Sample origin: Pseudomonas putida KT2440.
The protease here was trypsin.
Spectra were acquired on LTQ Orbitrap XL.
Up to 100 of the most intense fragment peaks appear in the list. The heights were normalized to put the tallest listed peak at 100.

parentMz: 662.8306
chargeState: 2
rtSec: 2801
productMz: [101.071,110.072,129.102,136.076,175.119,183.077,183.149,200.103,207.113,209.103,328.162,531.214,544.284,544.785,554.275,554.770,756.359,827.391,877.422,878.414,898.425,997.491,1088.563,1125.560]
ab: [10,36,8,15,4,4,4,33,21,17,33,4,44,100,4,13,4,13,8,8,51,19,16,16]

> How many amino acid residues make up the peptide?
Length: 12 residues.

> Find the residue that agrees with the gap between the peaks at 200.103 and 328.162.
Subtraction gives 128.059, which matches the residue mass of glutamine (Q) (128.059).

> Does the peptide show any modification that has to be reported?
No, there is none to report.

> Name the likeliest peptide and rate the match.
AQQVAANHGWSR (0.99)

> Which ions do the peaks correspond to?
Q immonium = 101.07, H immonium = 110.07, y1 = 175.12, b2-NH3 = 183.08, b2 = 200.10, b3 = 328.16, y10-H2O(2+) = 554.28, y10-NH3(2+) = 554.77, y6 = 756.36, y7 = 827.39, b9 = 877.42, y8 = 898.43, y9 = 997.49, y10 = 1125.56

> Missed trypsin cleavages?
No missed cleavages.

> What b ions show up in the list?
b2, b3 and b9.

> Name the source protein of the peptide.
2-carboxybenzaldehyde reductase (yajO, Q88HI7), residues 174 to 185.